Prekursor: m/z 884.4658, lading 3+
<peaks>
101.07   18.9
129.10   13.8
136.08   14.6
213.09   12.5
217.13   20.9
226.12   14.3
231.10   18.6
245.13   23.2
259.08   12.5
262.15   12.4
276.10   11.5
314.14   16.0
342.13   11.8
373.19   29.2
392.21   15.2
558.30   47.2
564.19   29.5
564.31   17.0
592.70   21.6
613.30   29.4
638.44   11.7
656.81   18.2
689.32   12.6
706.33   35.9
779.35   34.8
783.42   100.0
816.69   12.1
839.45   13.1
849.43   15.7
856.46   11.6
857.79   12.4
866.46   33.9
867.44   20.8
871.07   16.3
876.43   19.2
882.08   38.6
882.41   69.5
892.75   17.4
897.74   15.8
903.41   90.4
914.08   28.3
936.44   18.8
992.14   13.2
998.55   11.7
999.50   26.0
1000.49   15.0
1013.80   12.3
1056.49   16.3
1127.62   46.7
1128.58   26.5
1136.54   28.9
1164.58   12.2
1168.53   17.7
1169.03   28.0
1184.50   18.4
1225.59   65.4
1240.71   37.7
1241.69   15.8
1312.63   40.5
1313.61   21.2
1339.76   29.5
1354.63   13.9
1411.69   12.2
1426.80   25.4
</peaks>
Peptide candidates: {"VRVGILSTGDEIVSPESEPQPAQSR": "high, 90%"}
Theoretical neutral mass: 2650.3562 Da
Matched intensity: 42%
Bond coverage: 10 of 24
Neutral mass: 2650.376 Da
Stretches of unproven order: V1-L6, S7-D10, P15-E16, S17-E18, P19-Q20, P21-Q23, S24-R25
Fragment annotation: 262.15 -> y2 +SR, 558.30 -> y5 +PAQ, 783.42 -> y7 +PQ, 392.21 -> y7(2+), 999.50 -> y9 +SE, 1225.59 -> y11 +PE, 613.30 -> y11(2+), 1312.63 -> y12 +S, 656.81 -> y12(2+), 1411.69 -> y13 +V, 638.44 -> b6, 998.55 -> b10, 1127.62 -> b11 +E, 564.31 -> b11(2+), 1240.71 -> b12 +I, 1339.76 -> b13 +V, 1426.80 -> b14 +S, 245.13 -> y2-NH3, 373.19 -> y3-NH3, 876.43 -> y16-NH3(2+), 314.14 -> internal SPE, 101.07 -> Imm-Q

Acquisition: The sample under study is from Acididesulfobacillus acetoxydans. Sample details: strain: DSM 29876; material: cells; medium: anoxic basal medium with glycerol and yeast extract; time: mid-exponential phase; treatment: sulfate as electron acceptor (20 mM sulfate). Enzyme used for proteolysis: trypsin. Instrument: Orbitrap Exploris 480, HCD.